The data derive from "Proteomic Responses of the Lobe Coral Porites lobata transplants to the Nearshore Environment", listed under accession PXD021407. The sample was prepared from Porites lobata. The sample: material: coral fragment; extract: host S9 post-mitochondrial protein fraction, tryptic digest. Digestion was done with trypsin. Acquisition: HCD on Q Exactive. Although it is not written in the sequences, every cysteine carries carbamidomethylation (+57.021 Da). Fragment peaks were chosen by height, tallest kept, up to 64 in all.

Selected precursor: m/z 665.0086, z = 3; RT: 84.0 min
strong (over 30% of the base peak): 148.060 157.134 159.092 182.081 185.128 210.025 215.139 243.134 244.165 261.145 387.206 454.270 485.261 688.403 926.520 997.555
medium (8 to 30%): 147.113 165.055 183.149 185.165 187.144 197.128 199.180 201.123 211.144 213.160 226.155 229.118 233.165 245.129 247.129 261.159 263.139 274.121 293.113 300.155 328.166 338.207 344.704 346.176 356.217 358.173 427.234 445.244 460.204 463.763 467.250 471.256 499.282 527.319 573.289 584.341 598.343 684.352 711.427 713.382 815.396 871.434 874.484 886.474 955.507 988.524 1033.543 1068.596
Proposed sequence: ITDSGVVEGFNWPFTVPK 0.90
Calculated mass: 1991.9993 Da
Precursor error: +2.4 ppm
Explained intensity: 29%
Bonds covered: 7 of 17
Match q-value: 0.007
Observed mass: 1992.004 Da
Residues the ladder does not order: I1-T2, D3-V6, V7-F10, P13-V16
Annotation: 244.165 y2, 688.403 y6, 159.092 imm W, 215.139 b2, 147.113 y1, 187.144 a2, 346.176 int. PFT, 328.166 int. PFT-18, 226.155 y2-18, 197.128 b2-18, 344.704 y6^2, 445.244 int. PFTV, 874.484 y7, 573.289 b6, 988.524 y8